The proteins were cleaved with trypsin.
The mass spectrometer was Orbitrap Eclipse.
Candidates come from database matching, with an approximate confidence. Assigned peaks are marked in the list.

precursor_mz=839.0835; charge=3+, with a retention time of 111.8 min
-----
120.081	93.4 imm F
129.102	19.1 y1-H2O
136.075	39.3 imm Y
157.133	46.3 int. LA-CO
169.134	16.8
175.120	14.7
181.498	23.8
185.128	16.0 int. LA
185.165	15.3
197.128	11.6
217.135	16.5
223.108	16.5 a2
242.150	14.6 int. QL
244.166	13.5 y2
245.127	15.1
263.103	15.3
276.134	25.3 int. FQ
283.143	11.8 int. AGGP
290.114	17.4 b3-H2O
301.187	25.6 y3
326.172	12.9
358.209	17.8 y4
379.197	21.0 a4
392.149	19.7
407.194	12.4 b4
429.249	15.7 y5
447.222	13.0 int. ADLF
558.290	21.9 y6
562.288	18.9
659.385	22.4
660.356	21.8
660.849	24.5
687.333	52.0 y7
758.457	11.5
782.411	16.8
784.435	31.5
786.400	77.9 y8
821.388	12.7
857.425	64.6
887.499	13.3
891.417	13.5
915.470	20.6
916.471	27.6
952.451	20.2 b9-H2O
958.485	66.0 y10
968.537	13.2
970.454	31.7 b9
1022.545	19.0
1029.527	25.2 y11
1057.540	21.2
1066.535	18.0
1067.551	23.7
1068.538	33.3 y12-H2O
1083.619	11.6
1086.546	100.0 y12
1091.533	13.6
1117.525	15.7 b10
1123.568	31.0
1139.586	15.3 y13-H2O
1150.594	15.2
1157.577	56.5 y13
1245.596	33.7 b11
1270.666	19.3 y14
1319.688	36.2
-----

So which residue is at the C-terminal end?
It is lysine (K).

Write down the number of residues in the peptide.
25 amino acid residues.

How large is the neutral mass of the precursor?
Using (m/z − 1.00728) × 3, the mass is 2514.229 Da.

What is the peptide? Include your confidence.
YSGVTYADLFQLAGATAVEEAGGPK, confident, 99%

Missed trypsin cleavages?
Zero.

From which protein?
L-ascorbate peroxidase (KIW84_052616, A0A9D4WQH1, Pisum sativum), residues 183 to 207 (shared; other genes: 1).

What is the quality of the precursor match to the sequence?
Calc. m/z 839.0832, error +0.3 ppm.